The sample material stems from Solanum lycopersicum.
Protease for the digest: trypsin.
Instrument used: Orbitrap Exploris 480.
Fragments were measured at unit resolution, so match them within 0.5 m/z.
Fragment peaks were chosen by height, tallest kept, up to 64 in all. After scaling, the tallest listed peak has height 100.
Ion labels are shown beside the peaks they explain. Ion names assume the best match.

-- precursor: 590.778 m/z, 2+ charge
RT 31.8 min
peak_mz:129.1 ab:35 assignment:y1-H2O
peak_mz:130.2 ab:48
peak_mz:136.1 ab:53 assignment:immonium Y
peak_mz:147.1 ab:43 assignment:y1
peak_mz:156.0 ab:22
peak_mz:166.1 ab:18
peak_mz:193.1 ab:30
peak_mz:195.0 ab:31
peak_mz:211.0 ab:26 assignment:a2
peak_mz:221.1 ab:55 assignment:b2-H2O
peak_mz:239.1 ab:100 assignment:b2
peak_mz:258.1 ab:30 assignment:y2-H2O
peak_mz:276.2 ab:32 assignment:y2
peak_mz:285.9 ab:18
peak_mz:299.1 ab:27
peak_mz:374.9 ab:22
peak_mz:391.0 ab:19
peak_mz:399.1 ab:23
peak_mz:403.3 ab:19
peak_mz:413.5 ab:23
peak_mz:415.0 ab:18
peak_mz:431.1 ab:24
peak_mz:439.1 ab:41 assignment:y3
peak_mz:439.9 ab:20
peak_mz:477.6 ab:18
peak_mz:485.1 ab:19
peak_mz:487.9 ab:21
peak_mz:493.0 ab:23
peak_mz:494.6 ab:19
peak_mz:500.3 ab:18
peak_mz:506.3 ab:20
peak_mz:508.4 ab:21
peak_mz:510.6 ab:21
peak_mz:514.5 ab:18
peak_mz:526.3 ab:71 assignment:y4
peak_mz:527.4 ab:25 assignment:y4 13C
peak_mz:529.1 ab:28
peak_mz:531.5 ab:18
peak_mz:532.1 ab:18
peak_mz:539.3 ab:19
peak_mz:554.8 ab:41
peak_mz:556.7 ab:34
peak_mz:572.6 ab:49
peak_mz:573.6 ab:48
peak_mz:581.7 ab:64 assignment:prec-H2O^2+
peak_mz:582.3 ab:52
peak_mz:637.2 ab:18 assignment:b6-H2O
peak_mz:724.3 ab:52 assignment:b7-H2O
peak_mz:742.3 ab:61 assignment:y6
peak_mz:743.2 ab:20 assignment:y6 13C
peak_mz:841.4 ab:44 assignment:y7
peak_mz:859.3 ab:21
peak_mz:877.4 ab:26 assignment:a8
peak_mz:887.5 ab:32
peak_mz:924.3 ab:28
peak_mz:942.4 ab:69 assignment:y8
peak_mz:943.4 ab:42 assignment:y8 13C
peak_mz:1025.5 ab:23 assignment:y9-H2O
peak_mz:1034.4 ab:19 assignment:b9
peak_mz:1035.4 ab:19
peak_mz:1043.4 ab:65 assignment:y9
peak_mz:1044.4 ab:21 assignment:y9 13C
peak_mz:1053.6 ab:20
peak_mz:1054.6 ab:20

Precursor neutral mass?
Using (m/z − 1.00728) × 2, the mass is 1179.541 Da.

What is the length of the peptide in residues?
Peptide length = 10 residues.

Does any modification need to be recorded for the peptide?
Negative.

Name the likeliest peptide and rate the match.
{"HTTVTDSYEK": 0.99}

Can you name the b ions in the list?
b2 and b9.

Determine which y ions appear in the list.
y1, y2, y3, y4, y6, y7, y8 and y9.

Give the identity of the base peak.
m/z 239.1 = b2; the first 2 residues (HT), charge 1+.

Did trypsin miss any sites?
Count: 0.